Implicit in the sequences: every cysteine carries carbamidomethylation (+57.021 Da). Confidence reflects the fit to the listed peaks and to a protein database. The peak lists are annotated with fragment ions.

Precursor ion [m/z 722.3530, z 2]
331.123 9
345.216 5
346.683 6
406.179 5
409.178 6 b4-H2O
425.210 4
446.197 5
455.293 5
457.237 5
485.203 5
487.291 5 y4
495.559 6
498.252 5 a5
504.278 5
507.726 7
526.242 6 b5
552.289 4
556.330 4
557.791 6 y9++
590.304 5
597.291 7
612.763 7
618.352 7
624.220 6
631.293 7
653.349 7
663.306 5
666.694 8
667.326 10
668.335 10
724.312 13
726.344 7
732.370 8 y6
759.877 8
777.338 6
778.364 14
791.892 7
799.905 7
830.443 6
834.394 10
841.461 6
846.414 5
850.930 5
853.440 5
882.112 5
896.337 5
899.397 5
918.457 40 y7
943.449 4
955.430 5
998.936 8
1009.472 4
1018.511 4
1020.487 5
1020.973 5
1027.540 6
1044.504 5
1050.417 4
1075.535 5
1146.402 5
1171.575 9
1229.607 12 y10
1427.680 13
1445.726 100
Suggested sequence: VDDPVWNMQIAR, probable, 90%
Theoretical neutral mass: 1442.6976 Da | Mass error: -4.3 ppm | Explained intensity: 16% | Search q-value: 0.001 | Protein: CST complex subunit STN1 (Stn1, Q8K2X3) | Taxon: Mus musculus | Residues the ladder does not order: V1-D2, P4-V5, N7-M8, Q9-R12

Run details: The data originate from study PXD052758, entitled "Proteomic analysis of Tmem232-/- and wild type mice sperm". The analysed material came from Mus musculus. The sample: material: sperm from caudal epididymis; time: 8 weeks old; multiplexed genotypes: Tmem232 knockout and wild type. The proteins were cleaved with trypsin. The experiment used timsTOF Pro as its mass spectrometer. Charge deconvolution was applied to those fragments whose charge was readable.